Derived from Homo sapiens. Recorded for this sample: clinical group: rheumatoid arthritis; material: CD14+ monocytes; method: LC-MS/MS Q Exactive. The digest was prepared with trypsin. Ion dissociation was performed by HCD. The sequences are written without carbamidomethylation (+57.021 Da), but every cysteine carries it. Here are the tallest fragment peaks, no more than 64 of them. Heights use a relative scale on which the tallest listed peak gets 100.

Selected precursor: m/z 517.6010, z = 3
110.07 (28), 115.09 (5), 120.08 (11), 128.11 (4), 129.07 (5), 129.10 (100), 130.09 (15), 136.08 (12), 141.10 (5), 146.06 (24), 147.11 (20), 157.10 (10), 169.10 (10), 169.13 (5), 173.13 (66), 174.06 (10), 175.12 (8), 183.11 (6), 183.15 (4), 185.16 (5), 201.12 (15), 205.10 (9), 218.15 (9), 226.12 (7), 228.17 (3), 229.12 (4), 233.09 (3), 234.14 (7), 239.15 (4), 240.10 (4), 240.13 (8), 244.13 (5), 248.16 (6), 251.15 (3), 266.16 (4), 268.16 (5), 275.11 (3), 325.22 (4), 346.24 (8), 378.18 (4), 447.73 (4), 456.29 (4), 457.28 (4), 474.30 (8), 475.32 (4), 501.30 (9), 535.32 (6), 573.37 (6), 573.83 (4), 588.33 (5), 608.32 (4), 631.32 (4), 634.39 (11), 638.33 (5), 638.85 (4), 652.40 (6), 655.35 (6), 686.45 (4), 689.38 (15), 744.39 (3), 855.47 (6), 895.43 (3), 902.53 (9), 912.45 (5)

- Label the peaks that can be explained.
  129.10,y1-H2O
146.06,a1
147.11,y1
689.38,y12++
130.09,y1-NH3
201.12,y2-NH3
174.06,b1
218.15,y2
902.53,y8
346.24,y3
474.30,y4
573.37,y5
457.28,y4-NH3
638.85,y11++
456.29,y4-H2O
686.45,y6
275.11,b2

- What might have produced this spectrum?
  [Acetyl]-MTMDKSELVQKAK
P(correct): 99%